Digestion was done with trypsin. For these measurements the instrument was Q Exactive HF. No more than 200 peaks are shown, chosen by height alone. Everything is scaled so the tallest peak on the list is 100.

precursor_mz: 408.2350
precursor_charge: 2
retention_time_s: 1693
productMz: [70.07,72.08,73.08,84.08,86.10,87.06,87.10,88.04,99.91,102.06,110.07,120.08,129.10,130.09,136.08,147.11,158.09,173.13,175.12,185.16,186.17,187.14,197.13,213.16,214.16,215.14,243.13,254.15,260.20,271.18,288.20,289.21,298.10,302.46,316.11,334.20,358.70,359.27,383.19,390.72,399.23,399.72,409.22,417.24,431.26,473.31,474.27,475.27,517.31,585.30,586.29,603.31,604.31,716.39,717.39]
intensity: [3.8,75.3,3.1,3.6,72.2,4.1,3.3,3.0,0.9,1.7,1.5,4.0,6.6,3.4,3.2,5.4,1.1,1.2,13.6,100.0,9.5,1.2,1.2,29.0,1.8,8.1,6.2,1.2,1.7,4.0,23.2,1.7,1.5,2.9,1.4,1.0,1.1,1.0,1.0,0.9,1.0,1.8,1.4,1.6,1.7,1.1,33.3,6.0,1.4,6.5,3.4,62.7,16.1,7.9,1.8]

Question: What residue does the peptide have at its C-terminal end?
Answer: R (arginine).

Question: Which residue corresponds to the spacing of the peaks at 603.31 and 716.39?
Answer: The spacing of 113.08 matches leucine or isoleucine (L/I), whose residue mass is 113.08.

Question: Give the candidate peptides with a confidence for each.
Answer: VLEGEIR (prob. 99%)

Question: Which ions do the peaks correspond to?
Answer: 175.12 y1, 288.20 y2, 417.24 y3, 474.27 y4, 603.31 y5, 716.39 y6, 358.70 y6 2+, 213.16 b2, 158.09 y1-NH3, 271.18 y2-NH3, 585.30 y5-H2O, 185.16 a2, 399.72 precursor-NH3 2+, 215.14 internal LE-CO, 243.13 internal LE, 298.10 internal EGE-H2O, 316.11 internal EGE, 72.08 imm(V), 86.10 imm(L/I), 102.06 imm(E), 73.08 imm(V) M+1, 87.10 imm(L/I) M+1, 186.17 a2 M+1, 214.16 b2 M+1, 289.21 y2 M+1, 475.27 y4 M+1, 604.31 y5 M+1, 717.39 y6 M+1

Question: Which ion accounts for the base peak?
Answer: The signal at m/z 185.16 is annotated a2: the first 2 residues (VL), charge 1+, minus CO.

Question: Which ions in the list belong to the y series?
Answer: y1, y2, y3, y4, y5 and y6.

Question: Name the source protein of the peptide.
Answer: Lipocalin/cytosolic fatty-acid binding domain-containing protein (A0A7M6UFL2), residues 90 to 96; the same sequence is also encoded elsewhere (other genes: 1).